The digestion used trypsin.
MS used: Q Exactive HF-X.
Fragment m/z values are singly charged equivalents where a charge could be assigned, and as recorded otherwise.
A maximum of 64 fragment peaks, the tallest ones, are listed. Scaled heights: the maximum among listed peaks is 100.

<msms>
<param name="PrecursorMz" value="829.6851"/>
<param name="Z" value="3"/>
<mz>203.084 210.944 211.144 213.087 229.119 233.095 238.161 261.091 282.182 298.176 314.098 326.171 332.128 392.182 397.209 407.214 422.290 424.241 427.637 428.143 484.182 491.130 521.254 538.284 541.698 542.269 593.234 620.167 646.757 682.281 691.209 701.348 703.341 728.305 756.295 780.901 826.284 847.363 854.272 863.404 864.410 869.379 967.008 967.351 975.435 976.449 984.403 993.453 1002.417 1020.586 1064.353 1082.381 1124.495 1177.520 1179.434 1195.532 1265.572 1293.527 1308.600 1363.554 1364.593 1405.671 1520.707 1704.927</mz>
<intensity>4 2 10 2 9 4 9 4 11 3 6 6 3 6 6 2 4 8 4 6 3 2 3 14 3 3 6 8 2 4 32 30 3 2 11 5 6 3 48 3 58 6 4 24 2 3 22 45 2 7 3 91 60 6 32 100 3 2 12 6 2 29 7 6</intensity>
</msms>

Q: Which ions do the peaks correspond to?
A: 203.084 [AM internal]; 211.144 [PI internal]; 213.087 [DP internal]; 229.119 [ID internal]; 233.095 [ME-CO internal]; 238.161 [y2]; 261.091 [ME internal]; 282.182 [PIA internal]; 326.171 [IDP internal]; 332.128 [AME internal]; 392.182 [YID internal]; 397.209 [DPIA internal]; 407.214 [y3-NH3]; 424.241 [y3]; 427.637 [b7++]; 484.182 [b8++]; 491.130 [b4]; 521.254 [y4-NH3]; 538.284 [y4]; 541.698 [b9++]; 593.234 [b6-H3PO4]; 620.167 [b5]; 646.757 [b11++]; 682.281 [b12++]; 691.209 [b6]; 701.348 [y5]; 703.341 [y11++]; 756.295 [b7-H3PO4]; 854.272 [b7]; 864.410 [y6]; 869.379 [b8-H3PO4]; 967.351 [b8]; 975.435 [y7-H2O]; 984.403 [b9-H3PO4]; 993.453 [y7]; 1082.381 [b9]; 1124.495 [y8]; 1177.520 [y9-H2O]; 1179.434 [b10]; 1195.532 [y9]; 1265.572 [b12-H3PO4]; 1308.600 [y10]; 1363.554 [b12]; 1405.671 [y11]; 1520.707 [y12]

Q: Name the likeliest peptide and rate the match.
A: HGS[+79.9663]EEAYIDPIAMEYYNWGR[+6.0201] - high

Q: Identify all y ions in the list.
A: y2, y3, y4, y5, y6, y7, y8, y9, y10, y11 and y12.

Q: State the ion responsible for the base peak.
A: The ion observed at m/z 1195.532 is y9. It represents the last 9 residues (AMEYYNWGR), charge 1+.